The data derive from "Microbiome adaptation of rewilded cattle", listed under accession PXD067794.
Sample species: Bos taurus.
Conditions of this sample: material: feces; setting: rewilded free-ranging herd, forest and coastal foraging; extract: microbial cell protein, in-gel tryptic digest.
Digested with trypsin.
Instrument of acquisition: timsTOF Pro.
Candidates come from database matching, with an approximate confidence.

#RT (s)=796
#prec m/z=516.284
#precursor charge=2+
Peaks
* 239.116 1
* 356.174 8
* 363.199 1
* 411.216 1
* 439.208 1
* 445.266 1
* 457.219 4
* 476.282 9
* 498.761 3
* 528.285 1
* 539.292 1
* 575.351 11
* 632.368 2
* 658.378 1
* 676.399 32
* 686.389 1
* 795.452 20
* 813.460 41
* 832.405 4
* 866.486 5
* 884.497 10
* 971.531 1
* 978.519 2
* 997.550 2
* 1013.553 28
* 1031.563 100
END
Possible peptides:
  FAHTVITSR 0.99
Molecular formula: C46H74N14O13 | Calculated monoisotopic mass: 1030.5560 Da | Explained intensity: 84% | Backbone bonds with an ion: 6 of 8 | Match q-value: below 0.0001 | Source protein: Inter-alpha-trypsin inhibitor heavy chain H4 (ITIH4, Q3T052) | Residues whose order the peaks leave open: T7-R9
Assigned peaks:
363.20,y3
476.28,y4
575.35,y5
676.40,y6
813.46,y7
884.50,y8
356.17,b3
457.22,b4
795.45,y7-H2O
866.49,y8-H2O
439.21,b4-H2O
1031.56,precursor
239.12,int(HT)